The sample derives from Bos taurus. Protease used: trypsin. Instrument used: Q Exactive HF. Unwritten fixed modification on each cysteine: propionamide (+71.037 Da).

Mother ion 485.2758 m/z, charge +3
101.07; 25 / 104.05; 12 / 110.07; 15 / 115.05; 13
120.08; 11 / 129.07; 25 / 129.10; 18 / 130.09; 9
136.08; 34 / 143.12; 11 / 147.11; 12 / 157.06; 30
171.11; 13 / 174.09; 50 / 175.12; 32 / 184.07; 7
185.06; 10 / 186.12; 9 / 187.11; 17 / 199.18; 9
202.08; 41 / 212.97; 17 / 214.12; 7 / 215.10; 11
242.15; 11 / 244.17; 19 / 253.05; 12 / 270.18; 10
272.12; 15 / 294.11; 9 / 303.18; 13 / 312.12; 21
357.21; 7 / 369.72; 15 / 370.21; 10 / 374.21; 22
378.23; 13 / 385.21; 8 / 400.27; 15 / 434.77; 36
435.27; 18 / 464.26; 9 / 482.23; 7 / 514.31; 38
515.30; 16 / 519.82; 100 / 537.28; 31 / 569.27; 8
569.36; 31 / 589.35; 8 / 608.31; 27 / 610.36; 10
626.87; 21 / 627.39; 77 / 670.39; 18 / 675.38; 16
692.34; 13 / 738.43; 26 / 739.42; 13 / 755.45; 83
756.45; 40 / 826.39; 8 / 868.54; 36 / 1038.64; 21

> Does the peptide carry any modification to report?
Yes, record deamidation on N3.

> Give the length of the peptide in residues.
The peptide has 13 residues.

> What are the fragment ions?
y9++	519.82
y6+	755.45
y5+	627.39
a2+	174.09
b2+	202.08
y4+	514.31
y7+	868.54
y7++	434.77
y10++	569.36
y6-NH3+	738.43
Q immonium	101.07
y11++	626.87
y9+	1038.64
y2+	244.17
y1-H2O+	129.10
y12++	670.39
int(N(+0.98)V-CO)	187.11
y3+	400.27
y6-NH3++	369.72
int(N(+0.98)VG)	272.12
int(GL)	171.11
y6++	378.23
y1+	147.11
int(IQ)	242.15
int(GL-CO)	143.12
int(N(+0.98)V)	215.10
b2-NH3+	185.06
int(VGL)	270.18
y1-NH3+	130.09
b2-H2O+	184.07

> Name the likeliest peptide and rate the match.
NSN(+0.98)VGLIQLNRPK, probability 99%

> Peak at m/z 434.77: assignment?
m/z 434.77 is y7++: the last 7 residues (IQLNRPK), charge 2+.

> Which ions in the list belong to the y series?
y1, y2, y3, y4, y5, y6, y7, y9, y10, y11 and y12.